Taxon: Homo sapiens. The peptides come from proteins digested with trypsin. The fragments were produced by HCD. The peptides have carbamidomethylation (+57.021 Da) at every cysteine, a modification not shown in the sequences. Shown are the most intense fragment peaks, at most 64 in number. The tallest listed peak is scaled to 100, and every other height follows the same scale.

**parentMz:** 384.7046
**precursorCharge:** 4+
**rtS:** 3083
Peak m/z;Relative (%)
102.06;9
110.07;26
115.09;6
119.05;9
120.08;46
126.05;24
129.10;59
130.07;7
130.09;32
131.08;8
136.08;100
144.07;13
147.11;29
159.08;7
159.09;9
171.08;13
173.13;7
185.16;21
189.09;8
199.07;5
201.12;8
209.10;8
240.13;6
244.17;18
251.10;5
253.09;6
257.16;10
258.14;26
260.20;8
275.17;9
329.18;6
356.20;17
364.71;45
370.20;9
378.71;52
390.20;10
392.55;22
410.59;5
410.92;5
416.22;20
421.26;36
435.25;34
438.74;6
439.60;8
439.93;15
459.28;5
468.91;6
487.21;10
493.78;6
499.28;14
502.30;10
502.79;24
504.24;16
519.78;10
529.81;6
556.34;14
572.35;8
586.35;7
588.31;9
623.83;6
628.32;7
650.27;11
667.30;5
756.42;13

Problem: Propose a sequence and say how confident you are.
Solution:
1) KEGRWVIYNDQK (firm, 99%)

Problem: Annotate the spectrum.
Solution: {"y1": 147.11, "y2": 275.17, "y3": 390.20, "y4": 504.24, "y5": 667.30, "b2": 258.14, "b5^2": 329.18, "b6": 756.42, "b6^2": 378.71, "b7^2": 435.25, "y1-H2O": 129.10, "y1-NH3": 130.09, "y2-H2O": 257.16, "y4-NH3": 487.21, "y5-NH3": 650.27, "b2-H2O": 240.13, "b6-NH3^2": 370.20, "internal-GRWV": 499.28, "imm E": 102.06, "imm Y": 136.08, "imm W": 159.09}

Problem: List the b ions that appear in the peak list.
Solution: b2, b5, b6 and b7.

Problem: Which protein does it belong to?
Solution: Ubiquitin carboxyl-terminal hydrolase 5 (USP5, P45974), residues 825 to 836.

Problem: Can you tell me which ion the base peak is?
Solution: mz=136.08; ion=imm Y; description=the immonium ion of tyrosine